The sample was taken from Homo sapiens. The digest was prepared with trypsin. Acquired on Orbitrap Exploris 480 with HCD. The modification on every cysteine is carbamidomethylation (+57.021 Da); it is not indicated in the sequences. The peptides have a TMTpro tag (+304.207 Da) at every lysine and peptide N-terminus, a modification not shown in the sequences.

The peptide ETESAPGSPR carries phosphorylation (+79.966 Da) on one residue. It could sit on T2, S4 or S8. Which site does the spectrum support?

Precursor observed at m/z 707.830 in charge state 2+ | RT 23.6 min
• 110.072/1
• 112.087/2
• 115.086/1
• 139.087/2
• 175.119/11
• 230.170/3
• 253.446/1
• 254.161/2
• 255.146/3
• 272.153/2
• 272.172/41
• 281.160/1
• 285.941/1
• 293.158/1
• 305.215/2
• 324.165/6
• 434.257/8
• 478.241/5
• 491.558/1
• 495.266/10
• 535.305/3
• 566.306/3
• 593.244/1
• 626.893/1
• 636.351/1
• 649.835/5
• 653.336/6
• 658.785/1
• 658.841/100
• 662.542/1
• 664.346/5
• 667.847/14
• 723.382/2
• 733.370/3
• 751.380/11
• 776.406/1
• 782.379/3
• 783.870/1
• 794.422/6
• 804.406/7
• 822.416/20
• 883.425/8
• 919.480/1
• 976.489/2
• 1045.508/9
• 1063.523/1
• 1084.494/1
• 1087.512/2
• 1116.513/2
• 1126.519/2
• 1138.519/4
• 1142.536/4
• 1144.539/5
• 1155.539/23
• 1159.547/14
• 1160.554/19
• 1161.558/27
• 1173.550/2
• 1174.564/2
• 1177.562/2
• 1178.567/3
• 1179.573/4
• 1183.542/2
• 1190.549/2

Ion evidence (b4 at 751.380, b5 at 822.416 and b7 at 976.489) fits S8, not S4. Judged by b3 at 664.346, b4 at 751.380 and b5 at 822.416, the fit is to S8 and not to T2. The modified residue is S8: ETESAPGS[+79.9663]PR.

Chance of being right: 0.99
Fragment ions: 112.09 (R-NH3 immonium); 175.12 (y1); 254.16 (y2-H2O); 255.15 (y2-NH3); 272.17 (y2); 305.22 (tag ion); 434.26 (b1); 495.27 (y5-H3PO4); 535.31 (b2); 566.31 (y6-H3PO4); 593.24 (y5); 636.35 (a3); 653.34 (y7-H3PO4); 658.84 (precursor-H3PO4(2+)); 664.35 (b3); 723.38 (a4); 733.37 (b4-H2O); 751.38 (b4); 782.38 (y8-H3PO4); 794.42 (a5); 804.41 (b5-H2O); 822.42 (b5); 883.43 (y9-H3PO4); 976.49 (b7); 1045.51 (b8-H3PO4)